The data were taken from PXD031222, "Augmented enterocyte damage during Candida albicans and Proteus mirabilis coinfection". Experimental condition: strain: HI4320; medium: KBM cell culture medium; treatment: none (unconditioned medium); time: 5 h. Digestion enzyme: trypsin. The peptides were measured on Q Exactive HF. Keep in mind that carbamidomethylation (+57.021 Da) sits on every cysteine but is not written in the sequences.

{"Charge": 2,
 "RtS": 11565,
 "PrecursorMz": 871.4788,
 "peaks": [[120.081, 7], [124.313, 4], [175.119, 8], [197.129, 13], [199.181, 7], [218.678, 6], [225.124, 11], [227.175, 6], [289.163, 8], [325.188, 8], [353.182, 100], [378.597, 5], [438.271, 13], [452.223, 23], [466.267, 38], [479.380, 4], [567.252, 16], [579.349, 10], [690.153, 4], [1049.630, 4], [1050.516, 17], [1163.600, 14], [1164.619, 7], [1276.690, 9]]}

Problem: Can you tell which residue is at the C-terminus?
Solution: R, that is, arginine.

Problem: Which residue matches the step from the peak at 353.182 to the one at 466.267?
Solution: The distance between the peaks is 113.085, which fits the residue mass of leucine or isoleucine (L/I), 113.084.

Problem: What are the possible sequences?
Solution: {"(-17.03)-QLQLLIEQLLDYNR": 0.99}

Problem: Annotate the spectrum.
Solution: 175.119 = y1, 197.129 = a2, 199.181 = internal LL-CO, 225.124 = b2, 227.175 = internal LL, 289.163 = y2, 325.188 = a3, 353.182 = b3, 438.271 = a4, 452.223 = y3, 466.267 = b4, 567.252 = y4, 579.349 = b5, 1050.516 = y8, 1163.600 = y9, 1276.690 = y10

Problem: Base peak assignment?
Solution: The annotation at m/z 353.182 is b3, which stands for the first 3 residues (QLQ), charge 1+.

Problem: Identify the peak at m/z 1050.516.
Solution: The ion y8 gives the peak at m/z 1050.516; it corresponds to the last 8 residues (EQLLDYNR), charge 1+.

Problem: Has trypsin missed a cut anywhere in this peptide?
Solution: It has none.